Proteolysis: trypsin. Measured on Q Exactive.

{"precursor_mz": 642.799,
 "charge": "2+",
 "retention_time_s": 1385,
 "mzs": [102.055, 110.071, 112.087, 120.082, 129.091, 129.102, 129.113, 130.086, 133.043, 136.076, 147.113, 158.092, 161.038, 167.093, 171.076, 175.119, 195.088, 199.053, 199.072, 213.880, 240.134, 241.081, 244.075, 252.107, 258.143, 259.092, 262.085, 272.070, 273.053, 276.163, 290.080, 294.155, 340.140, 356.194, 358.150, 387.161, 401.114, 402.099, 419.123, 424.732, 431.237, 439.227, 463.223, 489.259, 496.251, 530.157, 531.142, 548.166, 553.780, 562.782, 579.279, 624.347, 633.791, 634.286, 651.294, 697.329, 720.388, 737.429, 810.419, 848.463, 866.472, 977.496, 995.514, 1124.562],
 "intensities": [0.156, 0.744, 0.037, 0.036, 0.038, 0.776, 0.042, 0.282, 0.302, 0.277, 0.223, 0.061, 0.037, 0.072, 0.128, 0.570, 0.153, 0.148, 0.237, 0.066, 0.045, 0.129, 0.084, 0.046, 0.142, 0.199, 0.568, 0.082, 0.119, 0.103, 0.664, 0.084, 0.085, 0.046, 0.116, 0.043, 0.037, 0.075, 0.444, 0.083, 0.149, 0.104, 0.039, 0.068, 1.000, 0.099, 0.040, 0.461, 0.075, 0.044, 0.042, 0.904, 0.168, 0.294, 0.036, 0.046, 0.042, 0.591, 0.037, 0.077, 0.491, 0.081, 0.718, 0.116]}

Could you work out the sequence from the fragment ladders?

The precursor at m/z 642.799, charge 2+, has a neutral mass of 1283.583 Da.

y-ion series, C-terminus onward, starting at 19.018 (water plus a proton):
y1 175.119: +156.101 = R
y2 276.163: +101.044 = T
y3 439.227: +163.064 = Y
y4 496.251: +57.024 = G
y5 624.347: +128.096 = K
y6 737.429: +113.082 = L/I
y7 866.472: +129.043 = E
y8 995.514: +129.042 = E
y9 1124.562: +129.048 = E
From the last y ion up to MH+: 160.03 = C(+57.02)

Reading the b ions from the N-terminus, with a proton (1.007) as the start:
b2 290.080: +289.073 = a gap that could be C(+57.02) + E
b3 419.123: +129.043 = E
b4 548.166: +129.043 = E

With a calculated mass of 1283.582 Da, C[Carbamidomethyl]EEEIKGYTR is the matched peptide. Telling L from I takes more than these masses.

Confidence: 0.99
Labelled peaks:
496.251  y4+
624.347  y5+
995.514  y8+
290.080  b2+
737.429  y6+
175.119  y1+
262.085  a2+
866.472  y7+
548.166  b4+
419.123  b3+
133.043  a1+
634.286  prec-NH3++
136.076  imm(Y)
259.092  int(EE)
633.791  prec-H2O++
102.055  imm(E)
241.081  int(EE-H2O)
1124.562  y9+
439.227  y3+
276.163  y2+
530.157  b4-H2O+
424.732  y7-H2O++
272.070  b2-H2O+
977.496  y8-H2O+
848.463  y7-H2O+
553.780  y9-H2O++
489.259  y8-H2O++
158.092  y1-NH3+
562.782  y9++
129.113  imm(R)
112.087  imm(R-NH3)
401.114  b3-H2O+